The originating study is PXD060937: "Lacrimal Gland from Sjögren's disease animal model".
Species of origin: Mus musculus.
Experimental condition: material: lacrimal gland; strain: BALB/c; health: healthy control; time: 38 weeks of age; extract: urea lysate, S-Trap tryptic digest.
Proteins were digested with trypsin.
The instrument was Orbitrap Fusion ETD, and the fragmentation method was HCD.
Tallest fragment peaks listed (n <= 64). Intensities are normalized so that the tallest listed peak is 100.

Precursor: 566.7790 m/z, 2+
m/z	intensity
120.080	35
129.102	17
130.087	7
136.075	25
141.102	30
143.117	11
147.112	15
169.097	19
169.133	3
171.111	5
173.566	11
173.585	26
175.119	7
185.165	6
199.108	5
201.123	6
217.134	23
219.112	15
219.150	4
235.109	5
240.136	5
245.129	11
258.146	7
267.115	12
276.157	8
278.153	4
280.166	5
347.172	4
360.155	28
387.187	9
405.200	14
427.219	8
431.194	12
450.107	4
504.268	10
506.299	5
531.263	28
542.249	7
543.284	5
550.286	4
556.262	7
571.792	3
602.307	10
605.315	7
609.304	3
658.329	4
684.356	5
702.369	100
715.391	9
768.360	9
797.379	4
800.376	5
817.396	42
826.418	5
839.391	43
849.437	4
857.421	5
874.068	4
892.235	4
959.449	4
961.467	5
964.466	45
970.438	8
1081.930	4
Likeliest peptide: APFDPTVEEK, probability 99%
Modifications: none
Formula: C51H77N11O18
Monoisotopic mass: 1131.5448 Da
Error: -1.2 ppm
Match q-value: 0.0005
Taxon: Mus musculus
Observed mass: 1131.543 Da
Peptide ends: one end was not made by the enzyme
Residues whose order the peaks leave open: none
Peak labels:
120.080	35	imm F
129.102	17	y1-18
130.087	7	y1-17
136.075	25	?
141.102	30	a2
143.117	11	?
147.112	15	y1
169.097	19	b2
169.133	3	?
171.111	5	internal PT-28
173.566	11	?
173.585	26	?
175.119	7	?
185.165	6	?
199.108	5	internal PT
201.123	6	internal TV
217.134	23	internal PF-28
219.112	15	?
219.150	4	?
235.109	5	?
240.136	5	?
245.129	11	internal PF
258.146	7	y2-18
267.115	12	?
276.157	8	y2
278.153	4	?
280.166	5	?
347.172	4	?
360.155	28	internal PFD
387.187	9	y3-18
405.200	14	y3
427.219	8	internal PTVE
431.194	12	b4
450.107	4	?
504.268	10	y4
506.299	5	?
531.263	28	y9^2+
542.249	7	?
543.284	5	?
550.286	4	?
556.262	7	internal PTVEE
571.792	3	?
602.307	10	?
605.315	7	y5
609.304	3	?
658.329	4	?
684.356	5	y6-18
702.369	100	y6
715.391	9	?
768.360	9	?
797.379	4	?
800.376	5	y7-17
817.396	42	y7
826.418	5	?
839.391	43	b8-18
849.437	4	?
857.421	5	?
874.068	4	?
892.235	4	?
959.449	4	?
961.467	5	?
964.466	45	y8
970.438	8	?
1081.930	4	?